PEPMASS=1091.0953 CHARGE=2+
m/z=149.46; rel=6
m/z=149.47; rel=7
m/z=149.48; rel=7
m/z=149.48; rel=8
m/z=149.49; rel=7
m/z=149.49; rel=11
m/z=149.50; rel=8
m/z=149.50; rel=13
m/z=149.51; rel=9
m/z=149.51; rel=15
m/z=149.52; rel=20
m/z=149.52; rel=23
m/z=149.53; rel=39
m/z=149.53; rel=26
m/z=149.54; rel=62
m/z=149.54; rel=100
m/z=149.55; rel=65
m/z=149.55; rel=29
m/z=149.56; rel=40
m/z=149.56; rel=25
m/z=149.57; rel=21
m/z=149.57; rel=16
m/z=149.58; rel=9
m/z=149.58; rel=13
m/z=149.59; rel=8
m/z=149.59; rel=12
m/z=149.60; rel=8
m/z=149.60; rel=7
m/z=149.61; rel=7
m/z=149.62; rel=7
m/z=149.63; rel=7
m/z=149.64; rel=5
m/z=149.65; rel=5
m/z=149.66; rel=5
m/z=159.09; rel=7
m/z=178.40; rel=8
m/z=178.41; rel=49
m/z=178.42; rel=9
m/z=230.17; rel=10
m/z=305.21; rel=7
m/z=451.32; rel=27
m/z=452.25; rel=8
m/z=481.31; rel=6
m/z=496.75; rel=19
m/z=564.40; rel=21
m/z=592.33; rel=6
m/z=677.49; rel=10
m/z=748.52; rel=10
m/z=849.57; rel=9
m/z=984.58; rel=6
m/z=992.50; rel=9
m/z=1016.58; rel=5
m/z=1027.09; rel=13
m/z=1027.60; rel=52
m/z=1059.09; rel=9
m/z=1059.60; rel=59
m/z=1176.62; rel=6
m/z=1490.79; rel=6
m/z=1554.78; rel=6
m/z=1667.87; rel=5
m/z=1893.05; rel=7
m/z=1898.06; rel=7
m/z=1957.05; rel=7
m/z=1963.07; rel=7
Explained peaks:
y1 +K(tmtpro)	451.32
y2 +L	564.40
y3 +I	677.49
y4 +A	748.52
y5 +T	849.57
b1 +(tmtpro)-M(ox)	452.25
precursor-CH4SO^2+	1059.09
cleaved tag	305.21
Potential peptides:
  (tmtpro)-M(ox)FEGEM(ox)ASLTAILK(tmtpro) 90%
Modifications: a TMTpro tag on the N-terminus, oxidation on M1, oxidation on M6 and a TMTpro tag on K14; Intensity explained: 10%; Bond coverage: 6 of 13; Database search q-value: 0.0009; Protein: Ketosamine-3-kinase (FN3KRP, Q9HA64); Protein positions: 51-64; Protein's organism: Homo sapiens; Observed mass: 2180.176 Da; Residues the ladder does not order: F2-L9

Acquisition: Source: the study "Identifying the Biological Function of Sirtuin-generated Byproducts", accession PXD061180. The sample was sourced from Homo sapiens. Conditions of this sample: strain: HCT116; material: cell lysate; extract: soluble fraction after 48-58 °C heat gradient; multiplexed treatments: water control, O-acetyl-ADP-ribose, ADP-ribose, nicotinamide, NAD, AMP (1 mM each). Proteins were proteolysed with trypsin. Instrument used: Orbitrap Fusion Lumos. Fragmentation used: HCD.